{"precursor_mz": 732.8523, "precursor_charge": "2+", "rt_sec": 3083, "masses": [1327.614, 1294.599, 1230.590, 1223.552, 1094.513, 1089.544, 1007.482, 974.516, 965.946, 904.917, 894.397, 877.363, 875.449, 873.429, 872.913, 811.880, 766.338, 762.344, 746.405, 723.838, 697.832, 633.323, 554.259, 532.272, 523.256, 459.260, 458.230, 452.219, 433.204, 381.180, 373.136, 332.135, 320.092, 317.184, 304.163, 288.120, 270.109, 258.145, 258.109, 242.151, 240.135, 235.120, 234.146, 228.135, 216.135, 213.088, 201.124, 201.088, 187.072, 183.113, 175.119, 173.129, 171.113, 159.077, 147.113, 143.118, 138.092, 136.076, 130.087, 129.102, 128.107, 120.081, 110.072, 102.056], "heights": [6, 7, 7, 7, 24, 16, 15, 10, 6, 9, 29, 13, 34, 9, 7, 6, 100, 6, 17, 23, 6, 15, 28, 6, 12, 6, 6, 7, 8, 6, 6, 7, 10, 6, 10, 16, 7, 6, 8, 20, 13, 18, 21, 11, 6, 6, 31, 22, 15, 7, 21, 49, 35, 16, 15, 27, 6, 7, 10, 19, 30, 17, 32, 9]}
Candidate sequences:
* GLAESLQPDYSER (prob. 99%)
Error: +0.6 ppm
Explained intensity: 38%
Cleavages seen: 9 of 12
From protein: Cytokine receptor common subunit gamma (IL2RG, P31785)
Taxon: Homo sapiens
Residues the ladder does not order: G1-L2, P8-D9, Y10-S11
Marked peaks: Imm-E (102.056); Imm-Y (136.076); a2 (143.118); b2 (171.113); y1 (175.119); b3 (242.151); int AES-H2O (270.109); int AES (288.120); y2 (304.163); b5 (458.230); y4 (554.259); y6 (766.338); y7-NH3 (877.363); y7 (894.397); y8 (1007.482); y9 (1094.513); y10 (1223.552); y11 (1294.599)
Probably mixed in: VTGEADVEFATHEDAVAAM(ox)SK, 3+, precursor 732.00. Ions: y1 (147.113); b2 (201.124); y2 (234.146); b3 (258.145); y3 (381.180); y4 (452.219); y5 (523.256)

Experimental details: Sampled organism(s): Homo sapiens. Sample details: time: 7 h; method: label-free. Enzyme used for proteolysis: trypsin. MS2 fragmentation method: HCD.